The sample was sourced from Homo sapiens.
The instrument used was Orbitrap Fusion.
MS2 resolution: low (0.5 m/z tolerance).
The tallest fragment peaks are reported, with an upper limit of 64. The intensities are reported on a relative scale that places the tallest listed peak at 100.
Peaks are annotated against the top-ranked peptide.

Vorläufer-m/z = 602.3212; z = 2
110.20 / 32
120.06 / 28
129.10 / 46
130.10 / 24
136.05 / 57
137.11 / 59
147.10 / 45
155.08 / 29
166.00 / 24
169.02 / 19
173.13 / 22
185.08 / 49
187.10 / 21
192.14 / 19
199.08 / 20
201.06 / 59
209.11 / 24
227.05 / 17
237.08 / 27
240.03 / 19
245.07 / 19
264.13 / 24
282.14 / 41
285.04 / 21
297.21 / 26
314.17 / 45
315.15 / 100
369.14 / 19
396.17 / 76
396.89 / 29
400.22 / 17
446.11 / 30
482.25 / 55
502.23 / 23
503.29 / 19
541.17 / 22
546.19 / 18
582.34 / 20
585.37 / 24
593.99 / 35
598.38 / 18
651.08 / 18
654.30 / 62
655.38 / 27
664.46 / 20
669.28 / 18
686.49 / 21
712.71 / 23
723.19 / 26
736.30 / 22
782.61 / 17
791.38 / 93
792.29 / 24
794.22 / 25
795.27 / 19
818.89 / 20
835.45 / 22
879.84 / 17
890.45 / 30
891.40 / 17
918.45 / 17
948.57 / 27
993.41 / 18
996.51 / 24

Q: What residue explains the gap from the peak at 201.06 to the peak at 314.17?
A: The match is leucine or isoleucine (L/I): gap 113.11, residue mass 113.08.

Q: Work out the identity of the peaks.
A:
185.08	y1
282.14	y2
369.14	y3
482.25	y4
654.30	y6
791.38	y7
396.17	y7^2
890.45	y8
502.23	y9^2
201.06	b2
314.17	b3
835.45	b8
264.13	y2-H2O
173.13	a2
110.20	imm. H
655.38	y6+i
792.29	y7+i
891.40	y8+i

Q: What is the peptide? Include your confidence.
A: AEIVHGDLSPR[+10.0083]
Confidence: 0.99

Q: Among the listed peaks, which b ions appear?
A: b2, b3 and b8.

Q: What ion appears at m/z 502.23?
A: Ion y9^2 is the peak at m/z 502.23: the last 9 residues (IVHGDLSPR), charge 2+.

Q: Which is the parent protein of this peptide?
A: Mitotic checkpoint serine/threonine-protein kinase BUB1 beta (BUB1B, O60566), residues 876 to 886.